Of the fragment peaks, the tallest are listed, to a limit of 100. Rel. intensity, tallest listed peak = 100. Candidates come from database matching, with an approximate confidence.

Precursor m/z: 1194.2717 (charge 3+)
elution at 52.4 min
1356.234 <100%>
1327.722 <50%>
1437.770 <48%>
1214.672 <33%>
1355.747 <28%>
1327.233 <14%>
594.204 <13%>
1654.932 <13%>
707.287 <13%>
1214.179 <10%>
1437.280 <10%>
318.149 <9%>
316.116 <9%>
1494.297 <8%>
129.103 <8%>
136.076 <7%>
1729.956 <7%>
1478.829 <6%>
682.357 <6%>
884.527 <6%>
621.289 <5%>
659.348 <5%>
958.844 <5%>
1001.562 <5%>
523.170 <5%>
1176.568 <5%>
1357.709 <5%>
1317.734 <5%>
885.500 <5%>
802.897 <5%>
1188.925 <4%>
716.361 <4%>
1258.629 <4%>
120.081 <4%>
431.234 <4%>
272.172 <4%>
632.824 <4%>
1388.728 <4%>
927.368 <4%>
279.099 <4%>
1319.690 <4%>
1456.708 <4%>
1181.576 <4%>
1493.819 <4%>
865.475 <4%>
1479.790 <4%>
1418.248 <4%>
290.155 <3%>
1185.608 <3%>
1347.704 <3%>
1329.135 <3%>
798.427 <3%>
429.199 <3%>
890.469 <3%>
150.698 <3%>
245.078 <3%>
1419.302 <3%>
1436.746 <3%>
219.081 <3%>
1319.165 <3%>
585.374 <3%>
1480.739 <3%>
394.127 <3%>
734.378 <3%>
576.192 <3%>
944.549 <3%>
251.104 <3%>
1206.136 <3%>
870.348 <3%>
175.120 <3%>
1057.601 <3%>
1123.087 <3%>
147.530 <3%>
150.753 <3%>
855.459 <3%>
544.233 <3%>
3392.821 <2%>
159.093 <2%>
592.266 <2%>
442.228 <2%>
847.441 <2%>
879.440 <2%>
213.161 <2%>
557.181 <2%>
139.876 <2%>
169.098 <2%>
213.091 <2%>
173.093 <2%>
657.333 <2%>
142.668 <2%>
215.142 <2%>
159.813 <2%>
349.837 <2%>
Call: DYDEALYGPEPSEIN[+0.9840]TGIYALRLDAVESLLPR
Conf.: 0.30
Not ruled out: none of these [0.70]
What each peak is: 1356.234 (y25++); 1327.722 (y24++); 1437.770 (y26++); 1214.672 (y22++); 594.204 (b5); 707.287 (b6); 318.149 (YGP internal); 316.116 (DEA internal); 1494.297 (y27++); 136.076 (immonium Y); 884.527 (y8); 1001.562 (y18++); 523.170 (b4); 431.234 (LYGP internal); 272.172 (y2); 927.368 (b8); 279.099 (b2); 1347.704 (y25-NH3++); 429.199 (DEAL internal); 245.078 (DE internal); 585.374 (y5); 394.127 (b3); 576.192 (b5-H2O); 251.104 (a2); 1206.136 (y22-NH3++); 870.348 (b7); 175.120 (y1)

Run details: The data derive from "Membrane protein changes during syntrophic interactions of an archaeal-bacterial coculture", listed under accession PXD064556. Organisms in this study: Nitratidesulfovibrio vulgaris str. Hildenborough and Methanococcus maripaludis S2. Recorded for this sample: material: whole cells; medium: CCMA medium, anaerobic, 37 °C; time: stationary phase. Protein cleavage by trypsin. Fragmentation was carried out by HCD, with Orbitrap Exploris 480 as the instrument.